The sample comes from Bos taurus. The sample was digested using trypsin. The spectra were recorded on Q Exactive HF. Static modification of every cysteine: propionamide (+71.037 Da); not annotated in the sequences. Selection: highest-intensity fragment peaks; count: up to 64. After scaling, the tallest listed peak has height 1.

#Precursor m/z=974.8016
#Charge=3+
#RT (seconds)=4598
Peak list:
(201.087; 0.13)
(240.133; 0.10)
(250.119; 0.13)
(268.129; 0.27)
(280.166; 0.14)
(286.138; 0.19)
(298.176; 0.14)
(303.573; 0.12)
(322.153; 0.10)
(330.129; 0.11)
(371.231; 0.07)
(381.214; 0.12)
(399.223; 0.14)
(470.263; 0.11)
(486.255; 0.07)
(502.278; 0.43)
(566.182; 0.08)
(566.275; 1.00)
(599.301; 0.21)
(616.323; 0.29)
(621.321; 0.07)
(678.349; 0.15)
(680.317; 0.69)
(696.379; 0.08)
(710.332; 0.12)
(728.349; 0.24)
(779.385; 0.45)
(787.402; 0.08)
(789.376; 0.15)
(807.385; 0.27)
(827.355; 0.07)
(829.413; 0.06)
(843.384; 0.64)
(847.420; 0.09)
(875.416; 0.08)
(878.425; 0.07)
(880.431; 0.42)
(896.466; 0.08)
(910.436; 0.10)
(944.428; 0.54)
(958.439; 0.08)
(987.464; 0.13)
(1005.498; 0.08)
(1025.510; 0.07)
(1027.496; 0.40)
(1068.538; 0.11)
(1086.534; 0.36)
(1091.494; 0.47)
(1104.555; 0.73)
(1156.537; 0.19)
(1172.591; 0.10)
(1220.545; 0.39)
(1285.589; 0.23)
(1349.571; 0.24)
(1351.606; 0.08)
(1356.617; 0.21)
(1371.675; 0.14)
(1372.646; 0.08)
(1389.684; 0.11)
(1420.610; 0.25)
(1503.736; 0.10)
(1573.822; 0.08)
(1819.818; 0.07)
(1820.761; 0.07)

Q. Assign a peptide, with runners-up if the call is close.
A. EKYSIGEPTVPSTIAEEFTYNPFM(ox)R
Confidence: 99%

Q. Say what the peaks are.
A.
y2	322.153
y4	566.275
y5	680.317
y6	843.384
y7	944.428
y8	1091.494
y9	1220.545
y10	1349.571
y11	1420.610
b5	621.321
b6	678.349
b7	807.385
b9	1005.498
b10	1104.555
b13	1389.684
b15	1573.822
b15(2+)	787.402
y4-CH4SO	502.278
y5-CH4SO	616.323
y6-CH4SO	779.385
y7-CH4SO	880.431
y8-CH4SO	1027.496
y9-CH4SO	1156.537
y10-CH4SO	1285.589
y11-CH4SO	1356.617
b2-H2O	240.133
b7-H2O	789.376
b9-H2O	987.464
b10-H2O	1086.534
b13-H2O	1371.675
b13-NH3	1372.646
AE internal	201.087
PST-H2O internal	268.129
PTV-H2O internal	280.166
PST internal	286.138
PTV internal	298.176
AEE internal	330.129
PSTI internal	399.223
PSTIA internal	470.263
PSTIAE internal	599.301

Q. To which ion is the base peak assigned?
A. m/z 566.275 is assigned as y4, that is, the last 4 residues (PFMR), charge 1+.

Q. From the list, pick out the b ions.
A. b5, b6, b7, b9, b10, b13 and b15.

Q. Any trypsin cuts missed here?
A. The missed-cleavage count is 1, with no cut after K2.